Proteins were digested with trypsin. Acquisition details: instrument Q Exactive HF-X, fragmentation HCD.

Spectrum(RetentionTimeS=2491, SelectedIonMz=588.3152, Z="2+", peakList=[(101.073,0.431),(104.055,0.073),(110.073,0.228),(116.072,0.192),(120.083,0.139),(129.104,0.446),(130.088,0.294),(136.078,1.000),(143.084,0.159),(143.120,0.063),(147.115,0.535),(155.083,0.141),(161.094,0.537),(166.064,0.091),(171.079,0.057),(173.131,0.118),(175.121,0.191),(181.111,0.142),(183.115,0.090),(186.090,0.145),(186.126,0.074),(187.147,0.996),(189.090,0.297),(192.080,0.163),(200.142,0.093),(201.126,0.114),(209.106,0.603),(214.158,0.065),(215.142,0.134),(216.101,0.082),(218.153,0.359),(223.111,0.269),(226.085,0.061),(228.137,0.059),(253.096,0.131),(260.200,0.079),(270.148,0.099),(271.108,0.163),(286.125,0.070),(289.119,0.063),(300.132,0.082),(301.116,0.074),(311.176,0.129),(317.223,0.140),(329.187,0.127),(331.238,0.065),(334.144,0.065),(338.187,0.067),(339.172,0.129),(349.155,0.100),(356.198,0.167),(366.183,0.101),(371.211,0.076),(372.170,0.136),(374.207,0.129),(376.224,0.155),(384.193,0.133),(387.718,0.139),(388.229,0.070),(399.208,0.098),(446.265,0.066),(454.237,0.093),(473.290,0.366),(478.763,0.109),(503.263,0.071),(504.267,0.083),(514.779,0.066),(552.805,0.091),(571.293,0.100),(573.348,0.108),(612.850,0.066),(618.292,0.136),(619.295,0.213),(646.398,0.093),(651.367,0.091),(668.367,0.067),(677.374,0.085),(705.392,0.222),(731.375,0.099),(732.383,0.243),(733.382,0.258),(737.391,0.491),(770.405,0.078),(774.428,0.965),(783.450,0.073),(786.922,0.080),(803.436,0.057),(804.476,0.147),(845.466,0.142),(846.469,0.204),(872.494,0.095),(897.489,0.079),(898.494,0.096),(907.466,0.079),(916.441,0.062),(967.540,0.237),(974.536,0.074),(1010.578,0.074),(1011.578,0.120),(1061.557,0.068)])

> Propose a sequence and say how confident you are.
GGSSLPGMITQK
Match probability: 0.99

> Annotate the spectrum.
{"101.073": "immonium Q", "104.055": "immonium M", "129.104": "y1-H2O", "130.088": "y1-NH3", "147.115": "y1", "271.108": "b4-H2O", "289.119": "b4", "376.224": "y3", "384.193": "b5-H2O", "387.718": "y7^2", "677.374": "y6", "774.428": "y7"}
Looks chimeric with: LSQLIDDVNR, charge 2, m/z 586.82; its peaks: y1 175.121, b2 201.126, b3 329.187, y4 503.263, y5 618.292, y6 731.375